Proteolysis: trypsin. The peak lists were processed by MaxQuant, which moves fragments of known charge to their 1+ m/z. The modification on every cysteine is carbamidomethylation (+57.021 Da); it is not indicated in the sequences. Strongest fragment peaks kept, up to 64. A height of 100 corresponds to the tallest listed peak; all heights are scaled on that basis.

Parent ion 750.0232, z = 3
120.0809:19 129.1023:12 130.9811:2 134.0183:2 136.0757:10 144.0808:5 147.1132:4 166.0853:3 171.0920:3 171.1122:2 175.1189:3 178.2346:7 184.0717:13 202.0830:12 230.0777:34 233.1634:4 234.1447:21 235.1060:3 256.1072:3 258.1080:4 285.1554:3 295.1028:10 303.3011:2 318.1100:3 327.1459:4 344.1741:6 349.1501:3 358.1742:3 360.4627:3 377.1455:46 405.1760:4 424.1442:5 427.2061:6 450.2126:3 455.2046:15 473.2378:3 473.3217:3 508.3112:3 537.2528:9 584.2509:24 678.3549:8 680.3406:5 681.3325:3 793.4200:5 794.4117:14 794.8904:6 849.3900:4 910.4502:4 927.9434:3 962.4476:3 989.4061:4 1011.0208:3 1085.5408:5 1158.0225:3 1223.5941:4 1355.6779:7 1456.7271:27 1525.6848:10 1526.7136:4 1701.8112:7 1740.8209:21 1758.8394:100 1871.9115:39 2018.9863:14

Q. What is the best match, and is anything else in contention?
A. NDFLGNMTTTSRPYISSESK, probability 0.99

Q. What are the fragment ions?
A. 147.1132 y(1) +K | 234.1447 y(2) +S | 450.2126 y(4) +SE | 537.2528 y(5) +S | 910.4502 y(8) +PYI | 1355.6779 y(12) | 1456.7271 y(13) +T | 1701.8112 y(15) +NM | 1758.8394 y(16) +G | 1871.9115 y(17) +L | 2018.9863 y(18) +F | 230.0777 b(2) +ND | 377.1455 b(3) +F | 129.1023 y(1)-H2O | 1740.8209 y(16)-H2O | 927.9434 y(17)-NH3^2 | 202.0830 a(2) | 349.1501 a(3) | 171.1122 int. LG | 285.1554 int. LGN | 120.0809 Imm-F | 136.0757 Imm-Y

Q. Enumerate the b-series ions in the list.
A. b2 and b3.

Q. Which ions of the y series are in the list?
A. y1, y2, y4, y5, y8, y12, y13, y15, y16, y17 and y18.

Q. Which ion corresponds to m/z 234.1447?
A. The signal at m/z 234.1447 corresponds to y(2), namely the last 2 residues (SK), charge 1+.